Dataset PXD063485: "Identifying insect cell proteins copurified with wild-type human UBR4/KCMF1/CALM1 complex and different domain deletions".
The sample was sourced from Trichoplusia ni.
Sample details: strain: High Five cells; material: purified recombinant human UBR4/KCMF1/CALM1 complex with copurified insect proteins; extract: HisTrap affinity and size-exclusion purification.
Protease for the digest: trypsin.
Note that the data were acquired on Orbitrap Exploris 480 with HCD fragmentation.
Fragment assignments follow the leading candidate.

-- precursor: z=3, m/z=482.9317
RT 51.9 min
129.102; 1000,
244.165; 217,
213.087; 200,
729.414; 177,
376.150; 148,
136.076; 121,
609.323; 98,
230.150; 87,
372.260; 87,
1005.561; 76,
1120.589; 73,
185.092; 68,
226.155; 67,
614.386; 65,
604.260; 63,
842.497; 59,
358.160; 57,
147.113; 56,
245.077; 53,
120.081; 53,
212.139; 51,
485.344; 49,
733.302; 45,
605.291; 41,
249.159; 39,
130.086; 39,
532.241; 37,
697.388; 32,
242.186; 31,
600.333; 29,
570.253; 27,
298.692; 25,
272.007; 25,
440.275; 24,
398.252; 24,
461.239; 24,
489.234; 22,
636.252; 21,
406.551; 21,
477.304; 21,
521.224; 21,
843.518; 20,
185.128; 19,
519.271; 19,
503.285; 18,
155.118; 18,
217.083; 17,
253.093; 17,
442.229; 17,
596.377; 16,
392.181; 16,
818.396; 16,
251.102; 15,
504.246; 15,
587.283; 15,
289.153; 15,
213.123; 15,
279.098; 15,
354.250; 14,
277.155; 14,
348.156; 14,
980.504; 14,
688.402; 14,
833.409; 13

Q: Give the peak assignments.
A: 147.113: y(1) +K, 244.165: y(2) +P, 372.260: y(3) +K, 485.344: y(4) +I, 614.386: y(5) +E, 729.414: y(6) +D, 842.497: y(7) +L, 1005.561: y(8) +Y, 503.285: y(8) 2+, 1120.589: y(9) +D, 609.323: y(10) 2+ +P, 406.551: y(10) 3+, 230.150: b(2) +TK, 442.229: b(4) +PD, 605.291: b(5) +Y, 833.409: b(7) +LD, 129.102: y(1)-H2O, 130.086: y(1)-NH3, 226.155: y(2)-H2O, 354.250: y(3)-H2O, 596.377: y(5)-H2O, 298.692: y(5)-H2O 2+, 212.139: b(2)-H2O, 213.123: b(2)-NH3, 587.283: b(5)-H2O, 358.160: LDE internal, 376.150: PDY internal, 392.181: DYL internal, 489.234: PDYL internal, 504.246: KPDY internal, 521.224: YLDE internal, 604.260: PDYLD internal, 733.302: PDYLDE internal, 136.076: imm Y

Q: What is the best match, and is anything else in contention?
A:
#1 TKPDYLDEIKPK [99%]